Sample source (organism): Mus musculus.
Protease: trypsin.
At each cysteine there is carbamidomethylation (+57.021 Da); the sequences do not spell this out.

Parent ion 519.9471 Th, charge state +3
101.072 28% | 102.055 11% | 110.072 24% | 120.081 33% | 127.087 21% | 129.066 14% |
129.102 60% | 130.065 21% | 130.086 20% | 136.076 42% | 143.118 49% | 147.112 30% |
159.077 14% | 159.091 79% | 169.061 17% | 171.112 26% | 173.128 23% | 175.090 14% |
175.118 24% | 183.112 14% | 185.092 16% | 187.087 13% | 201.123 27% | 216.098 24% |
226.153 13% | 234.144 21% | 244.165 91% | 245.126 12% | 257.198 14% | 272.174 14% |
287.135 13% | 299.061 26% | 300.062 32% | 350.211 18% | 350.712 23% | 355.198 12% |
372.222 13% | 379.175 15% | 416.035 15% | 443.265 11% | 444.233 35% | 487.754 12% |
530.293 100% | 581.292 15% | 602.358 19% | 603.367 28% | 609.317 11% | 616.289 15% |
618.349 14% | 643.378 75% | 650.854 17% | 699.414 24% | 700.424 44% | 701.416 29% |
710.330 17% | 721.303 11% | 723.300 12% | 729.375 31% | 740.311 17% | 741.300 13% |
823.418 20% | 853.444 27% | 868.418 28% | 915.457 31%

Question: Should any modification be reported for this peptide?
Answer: The answer is no.

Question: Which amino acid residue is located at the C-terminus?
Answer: Lysine (K).

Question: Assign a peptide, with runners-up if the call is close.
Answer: KKDEDLWISAQPK
ID confidence: near certain
Runners-up: nothing close

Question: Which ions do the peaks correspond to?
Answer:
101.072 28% imm(Q) | 102.055 11% imm(E) | 110.072 24% none | 120.081 33% none | 127.087 21% none | 129.066 14% none |
129.102 60% b2++ | 130.065 21% none | 130.086 20% y1-NH3 | 136.076 42% none | 143.118 49% none | 147.112 30% y1 |
159.077 14% none | 159.091 79% imm(W) | 169.061 17% none | 171.112 26% none | 173.128 23% none | 175.090 14% none |
175.118 24% none | 183.112 14% none | 185.092 16% none | 187.087 13% none | 201.123 27% none | 216.098 24% none |
226.153 13% y2-H2O | 234.144 21% none | 244.165 91% y2 | 245.126 12% none | 257.198 14% b2 | 272.174 14% none |
287.135 13% int SAQ | 299.061 26% none | 300.062 32% none | 350.211 18% none | 350.712 23% none | 355.198 12% b3-NH3 |
372.222 13% b3 | 379.175 15% none | 416.035 15% none | 443.265 11% y4 | 444.233 35% none | 487.754 12% none |
530.293 100% y5 | 581.292 15% none | 602.358 19% none | 603.367 28% none | 609.317 11% none | 616.289 15% b5 |
618.349 14% none | 643.378 75% y6 | 650.854 17% none | 699.414 24% none | 700.424 44% none | 701.416 29% none |
710.330 17% none | 721.303 11% none | 723.300 12% none | 729.375 31% b6 | 740.311 17% none | 741.300 13% none |
823.418 20% none | 853.444 27% none | 868.418 28% none | 915.457 31% b7

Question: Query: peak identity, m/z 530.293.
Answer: Peak at m/z 530.293, assigned y5: the last 5 residues (SAQPK), charge 1+.

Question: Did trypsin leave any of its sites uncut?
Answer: Number missed: 2, directly after K1 and K2.